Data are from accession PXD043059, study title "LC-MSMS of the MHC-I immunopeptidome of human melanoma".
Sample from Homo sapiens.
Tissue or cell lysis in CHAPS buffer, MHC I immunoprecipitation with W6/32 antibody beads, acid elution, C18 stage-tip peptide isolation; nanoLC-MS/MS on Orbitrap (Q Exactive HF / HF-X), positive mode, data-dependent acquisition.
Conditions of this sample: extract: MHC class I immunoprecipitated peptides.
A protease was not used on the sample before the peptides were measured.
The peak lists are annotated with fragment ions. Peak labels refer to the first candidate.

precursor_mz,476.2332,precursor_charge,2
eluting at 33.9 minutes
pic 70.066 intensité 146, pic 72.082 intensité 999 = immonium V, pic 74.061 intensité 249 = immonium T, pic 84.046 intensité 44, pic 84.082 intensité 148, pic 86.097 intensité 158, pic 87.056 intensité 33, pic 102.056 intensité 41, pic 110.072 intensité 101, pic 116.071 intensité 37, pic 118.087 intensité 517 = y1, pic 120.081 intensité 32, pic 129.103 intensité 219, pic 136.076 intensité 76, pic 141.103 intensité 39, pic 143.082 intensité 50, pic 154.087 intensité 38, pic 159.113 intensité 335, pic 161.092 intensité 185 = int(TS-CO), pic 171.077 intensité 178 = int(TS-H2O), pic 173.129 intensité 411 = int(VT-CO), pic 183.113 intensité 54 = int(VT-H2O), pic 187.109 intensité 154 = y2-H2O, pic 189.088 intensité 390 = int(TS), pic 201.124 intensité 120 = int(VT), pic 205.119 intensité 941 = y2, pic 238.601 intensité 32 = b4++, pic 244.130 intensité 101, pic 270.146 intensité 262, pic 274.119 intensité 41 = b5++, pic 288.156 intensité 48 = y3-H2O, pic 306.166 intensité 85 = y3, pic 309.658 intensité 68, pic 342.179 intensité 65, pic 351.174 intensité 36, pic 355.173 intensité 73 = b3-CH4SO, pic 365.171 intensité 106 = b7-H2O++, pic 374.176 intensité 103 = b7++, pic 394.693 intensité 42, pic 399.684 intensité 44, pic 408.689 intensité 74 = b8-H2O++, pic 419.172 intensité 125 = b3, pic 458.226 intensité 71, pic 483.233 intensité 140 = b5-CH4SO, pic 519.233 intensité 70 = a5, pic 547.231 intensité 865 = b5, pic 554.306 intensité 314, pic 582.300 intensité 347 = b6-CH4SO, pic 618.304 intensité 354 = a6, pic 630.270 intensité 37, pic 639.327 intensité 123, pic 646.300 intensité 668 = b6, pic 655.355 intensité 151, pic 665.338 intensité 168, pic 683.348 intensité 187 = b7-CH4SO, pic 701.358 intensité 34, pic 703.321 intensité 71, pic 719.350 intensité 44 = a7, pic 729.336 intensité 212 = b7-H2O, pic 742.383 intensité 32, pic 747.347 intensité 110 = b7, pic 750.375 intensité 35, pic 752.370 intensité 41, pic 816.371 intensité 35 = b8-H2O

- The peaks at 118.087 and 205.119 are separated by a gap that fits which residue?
  A gap of 87.032 fits serine (S), residue mass 87.032.

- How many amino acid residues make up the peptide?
  Peptide length = 9 residues.

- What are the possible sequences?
  RM(ox)DGAVTSV, secure, 99%

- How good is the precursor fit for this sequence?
  Against the calculated m/z of 476.2318, the error is +2.9 ppm.

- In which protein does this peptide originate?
  Nuclear receptor coactivator 1 (NCOA1, Q15788), residues 835 to 843.